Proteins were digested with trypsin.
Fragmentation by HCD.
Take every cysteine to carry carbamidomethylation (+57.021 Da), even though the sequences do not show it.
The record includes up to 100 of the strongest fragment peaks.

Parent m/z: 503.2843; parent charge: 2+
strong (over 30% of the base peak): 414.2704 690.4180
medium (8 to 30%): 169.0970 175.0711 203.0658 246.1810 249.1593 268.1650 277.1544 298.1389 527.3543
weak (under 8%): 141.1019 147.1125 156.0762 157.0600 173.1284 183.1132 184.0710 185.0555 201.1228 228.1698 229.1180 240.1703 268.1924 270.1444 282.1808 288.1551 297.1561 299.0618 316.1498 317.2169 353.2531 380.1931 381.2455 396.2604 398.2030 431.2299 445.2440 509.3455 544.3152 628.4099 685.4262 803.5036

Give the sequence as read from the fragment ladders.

Precursor (2+) at m/z 503.2843: neutral mass 1004.554 Da.

y series (read from the C-terminus; start 19.018, water plus a proton):
y1 147.1125: +128.0947 = K
y2 246.1810: +99.0685 = V
y3 317.2169: +71.0359 = A
y4 414.2704: +97.0535 = P
y5 527.3543: +113.0839 = L/I
y6 690.4180: +163.0637 = Y
y7 803.5036: +113.0856 = L/I
From the last y ion to the intact peptide (MH+): 202.06 = maybe A + M, or D + S; order not shown

b ladder, starting at 1.007 for a proton, read from the N-terminus:
b2 203.0658: +202.0585 = maybe A + M, or D + S; order not shown
b3 316.1498: +113.0840 = L/I

Partial sequence: <202.0585>LYLPAVK. Mass does not tell L from I, so L stands for either.

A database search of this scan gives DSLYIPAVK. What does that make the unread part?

- DS: calculated 202.059, observed 202.0585
The whole peptide comes to 1004.554 Da, against 1004.554 measured.

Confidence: 85%
Runners-up: DSIYIPAVK, probability 10%
Fragment annotation (first sequence): y1 (147.11) | y2 (246.18) | y3 (317.22) | y4 (414.27) | y5 (527.35) | y6 (690.42) | y7 (803.50) | b2 (203.07) | b3 (316.15) | y2-H2O (228.17) | y4-H2O (396.26) | b2-H2O (185.06) | b3-H2O (298.14) | a2 (175.07) | a3 (288.16) | internal PA-CO (141.10) | internal PA (169.10) | internal SL-CO (173.13) | internal SL-H2O (183.11) | internal SL (201.12) | internal LY-CO (249.16) | internal PAV (268.17) | internal LY (277.15) | internal IPA (282.18) | internal YIPA (445.24)